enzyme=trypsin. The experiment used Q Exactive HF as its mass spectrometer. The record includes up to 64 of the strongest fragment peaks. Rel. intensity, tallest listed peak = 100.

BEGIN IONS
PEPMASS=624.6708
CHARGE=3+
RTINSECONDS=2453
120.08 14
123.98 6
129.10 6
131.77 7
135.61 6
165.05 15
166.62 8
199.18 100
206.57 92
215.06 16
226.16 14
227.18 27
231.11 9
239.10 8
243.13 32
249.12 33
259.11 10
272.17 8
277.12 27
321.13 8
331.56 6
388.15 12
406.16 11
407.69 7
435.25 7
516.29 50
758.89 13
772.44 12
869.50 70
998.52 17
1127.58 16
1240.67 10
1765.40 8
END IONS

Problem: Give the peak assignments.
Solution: 272.17: y2 +PR; 516.29: y4 +PF; 772.44: y6 +KQ; 869.50: y7 +P; 435.25: y7^2; 998.52: y8 +E; 1127.58: y9 +E; 1240.67: y10 +L; 758.89: y12^2 +FE; 227.18: b2 +IL; 199.18: a2; 226.16: internal PK; 243.13: internal LE; 249.12: internal EF-CO; 259.11: internal EF-H2O; 277.12: internal EF; 388.15: internal EFE-H2O; 406.16: internal EFE; 120.08: imm F

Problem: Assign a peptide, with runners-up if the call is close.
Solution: ILEFELEEPKQPFPR (secure, 99%)

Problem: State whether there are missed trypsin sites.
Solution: Yes: after K10 (1 in all).